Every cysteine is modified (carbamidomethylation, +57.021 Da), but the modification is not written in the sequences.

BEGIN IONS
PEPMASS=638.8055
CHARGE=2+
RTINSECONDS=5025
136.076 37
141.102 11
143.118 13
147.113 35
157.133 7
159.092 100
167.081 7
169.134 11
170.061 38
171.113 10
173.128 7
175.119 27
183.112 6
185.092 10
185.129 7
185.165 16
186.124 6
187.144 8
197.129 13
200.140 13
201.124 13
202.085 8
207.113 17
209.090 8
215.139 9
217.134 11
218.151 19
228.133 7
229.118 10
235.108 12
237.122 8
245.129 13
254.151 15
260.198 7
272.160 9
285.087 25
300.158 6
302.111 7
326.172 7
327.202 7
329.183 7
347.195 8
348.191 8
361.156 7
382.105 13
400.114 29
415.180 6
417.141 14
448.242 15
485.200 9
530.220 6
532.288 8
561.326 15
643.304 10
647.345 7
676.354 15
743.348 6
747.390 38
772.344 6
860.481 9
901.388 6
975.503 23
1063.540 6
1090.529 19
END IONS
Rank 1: WDDIADLTEAK
Confidence: confident
Precursor mass error: -1.4 ppm
Bonds covered: 10 of 10
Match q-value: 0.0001
Species: Bombyx mori
Observed mass: 1275.596 Da
Peak assignments:
ion	m/z
y1	147.11
y2	218.15
y3	347.20
y4	448.24
y5	561.33
y6	676.35
y7	747.39
y8	860.48
y9	975.50
y10	1090.53
b2	302.11
b3	417.14
b4	530.22
y2-H2O	200.14
y2-NH3	201.12
y3-H2O	329.18
y5-H2O++	272.16
internal-DIA	300.16
W immonium	159.09

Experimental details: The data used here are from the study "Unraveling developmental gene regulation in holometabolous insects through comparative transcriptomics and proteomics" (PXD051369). The sample comes from Bombyx mori. Sample details: material: whole animal; time: egg, freshly laid (white); stage: egg. The digest was prepared with trypsin. Instrument = Orbitrap Exploris 480; fragmentation = HCD.